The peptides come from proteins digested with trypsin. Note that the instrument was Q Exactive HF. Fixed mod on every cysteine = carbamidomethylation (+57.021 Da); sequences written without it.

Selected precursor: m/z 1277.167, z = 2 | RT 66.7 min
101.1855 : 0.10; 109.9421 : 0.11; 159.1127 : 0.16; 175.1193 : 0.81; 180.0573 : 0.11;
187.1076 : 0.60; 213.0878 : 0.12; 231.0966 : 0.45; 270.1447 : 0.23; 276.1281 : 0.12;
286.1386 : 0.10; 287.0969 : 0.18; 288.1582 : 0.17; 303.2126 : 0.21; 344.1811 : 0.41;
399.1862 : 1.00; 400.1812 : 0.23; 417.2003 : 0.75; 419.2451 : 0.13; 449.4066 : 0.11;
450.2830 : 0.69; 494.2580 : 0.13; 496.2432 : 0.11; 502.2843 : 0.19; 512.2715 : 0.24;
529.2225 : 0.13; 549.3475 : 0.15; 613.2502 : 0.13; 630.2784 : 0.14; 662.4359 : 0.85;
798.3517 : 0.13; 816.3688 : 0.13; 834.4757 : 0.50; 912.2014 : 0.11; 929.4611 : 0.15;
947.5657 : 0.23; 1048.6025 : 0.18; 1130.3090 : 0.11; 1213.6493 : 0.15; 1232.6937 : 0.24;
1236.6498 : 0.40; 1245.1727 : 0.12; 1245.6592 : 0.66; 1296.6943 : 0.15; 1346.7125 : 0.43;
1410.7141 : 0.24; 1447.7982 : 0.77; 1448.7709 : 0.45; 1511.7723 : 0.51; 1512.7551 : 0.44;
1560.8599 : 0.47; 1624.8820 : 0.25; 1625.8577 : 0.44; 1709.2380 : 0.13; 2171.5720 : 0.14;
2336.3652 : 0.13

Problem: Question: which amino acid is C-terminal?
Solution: The residue is arginine (R).

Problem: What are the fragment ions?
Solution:
mz,ion
175.1193,y1 +R
303.2126,y2 +K
450.2830,y3 +F
549.3475,y4 +V
662.4359,y5 +I
834.4757,y7 +GD
947.5657,y8 +L
1048.6025,y9 +T
1296.6943,y11 +TM[Oxidation]
1410.7141,y12 +N
1511.7723,y13 +T
1624.8820,y14 +I
187.1076,b2 +SV
288.1582,b3 +T
417.2003,b4 +E
816.3688,b8
929.4611,b9 +I
1232.6937,y11-CH4SO
270.1447,b3-H2O
399.1862,b4-H2O
512.2715,b5-H2O
798.3517,b8-H2O
159.1127,a2
213.0878,int TE-H2O
231.0966,int TE
286.1386,int GDI
287.0969,int NGD
344.1811,int TEL
400.1812,int LNGD

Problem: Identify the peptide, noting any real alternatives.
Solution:
- SVTELNGDIITNTM[Oxidation]TLGDIVFKR, 0.99